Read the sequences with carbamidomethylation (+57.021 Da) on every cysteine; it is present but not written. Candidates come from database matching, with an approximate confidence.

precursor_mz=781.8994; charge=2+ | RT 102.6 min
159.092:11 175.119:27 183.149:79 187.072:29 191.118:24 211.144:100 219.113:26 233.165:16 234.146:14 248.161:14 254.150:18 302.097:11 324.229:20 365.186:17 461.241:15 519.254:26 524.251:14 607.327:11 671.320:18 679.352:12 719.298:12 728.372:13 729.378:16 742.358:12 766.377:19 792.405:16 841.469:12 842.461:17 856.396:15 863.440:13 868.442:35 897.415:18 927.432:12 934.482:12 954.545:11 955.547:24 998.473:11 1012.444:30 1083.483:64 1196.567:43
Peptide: GVPLIADMSSNIMSK - confident
Modifications: none; Elemental formula: C66H115N17O22S2; Calculated mass: 1561.7844 Da; Matched intensity: 30%; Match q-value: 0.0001; Protein's organism: Bombyx mori; Residues whose order the peaks leave open: G1-P3, S10-I12, S14-K15
What each peak is: 234.146 [y2], 254.150 [b3], 324.229 [PLI internal], 365.186 [y3], 461.241 [y4-NH3], 679.352 [y6], 766.377 [y7], 897.415 [y8], 1012.444 [y9], 1083.483 [y10], 1196.567 [y11]
Probable co-eluting peptide: AFIEINEEGAEAAAANAFTM(+15.99)TR, charge 3, m/z 781.70; its peaks: 175.119 [y1], 219.113 [b2], 524.251 [y4], 671.320 [y5], 742.358 [y6], 856.396 [y7], 927.432 [y8], 998.473 [y9]

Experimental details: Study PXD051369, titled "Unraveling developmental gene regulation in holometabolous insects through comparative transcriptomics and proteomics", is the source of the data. Sampled organism(s): Bombyx mori. Conditions of this sample: material: whole animal; time: egg, freshly laid (white); stage: egg. Enzyme used for proteolysis: trypsin. Fragmentation: HCD; instrument: Orbitrap Exploris 480.